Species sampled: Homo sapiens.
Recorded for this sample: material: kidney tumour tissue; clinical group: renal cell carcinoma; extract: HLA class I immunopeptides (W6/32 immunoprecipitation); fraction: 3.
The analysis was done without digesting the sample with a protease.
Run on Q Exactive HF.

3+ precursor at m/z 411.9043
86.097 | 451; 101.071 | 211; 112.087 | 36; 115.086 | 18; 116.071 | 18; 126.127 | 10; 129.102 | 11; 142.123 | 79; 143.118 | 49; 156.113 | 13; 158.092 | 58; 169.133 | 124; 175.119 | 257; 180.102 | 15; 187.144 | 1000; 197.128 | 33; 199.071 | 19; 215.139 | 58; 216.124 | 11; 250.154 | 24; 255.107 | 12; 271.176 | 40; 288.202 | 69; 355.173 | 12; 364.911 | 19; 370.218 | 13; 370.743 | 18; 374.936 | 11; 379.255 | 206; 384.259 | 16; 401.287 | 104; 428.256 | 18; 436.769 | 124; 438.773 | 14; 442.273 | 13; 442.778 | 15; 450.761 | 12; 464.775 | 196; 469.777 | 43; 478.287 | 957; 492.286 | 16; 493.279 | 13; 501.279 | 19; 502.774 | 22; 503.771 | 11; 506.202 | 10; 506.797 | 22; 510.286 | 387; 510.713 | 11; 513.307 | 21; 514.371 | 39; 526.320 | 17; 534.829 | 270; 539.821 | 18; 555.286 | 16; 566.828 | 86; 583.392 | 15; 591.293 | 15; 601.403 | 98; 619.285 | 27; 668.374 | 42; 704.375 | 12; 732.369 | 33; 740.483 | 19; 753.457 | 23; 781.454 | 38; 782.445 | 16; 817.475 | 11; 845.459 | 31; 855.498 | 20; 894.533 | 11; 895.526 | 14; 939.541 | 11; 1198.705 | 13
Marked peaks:
187.144,a2
478.287,y8-CH4SO 2+
86.097,immonium L/I
510.286,y8 2+
534.829,y9-CH4SO 2+
175.119,y1
379.255,y6 2+
436.769,y7 2+
401.287,y3
601.403,y5
566.828,y9 2+
288.202,y2
215.139,b2
158.092,y1-NH3
271.176,y2-NH3
514.371,y4
112.087,immonium R-NH3
197.128,b2-H2O
855.498,y7-NH3
501.279,y8-H2O 2+
740.483,y6-NH3
370.743,y6-NH3 2+
428.256,y7-NH3 2+
384.259,y3-NH3
583.392,y5-H2O
506.202,internal M(+15.99)DRS
Best hit: TIM(+15.99)DRSIILR (confidence 0.99)
Calculated monoisotopic mass: 1232.6911 Da; Cleavages seen: 9 of 9; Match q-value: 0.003; Stretches of unproven order: none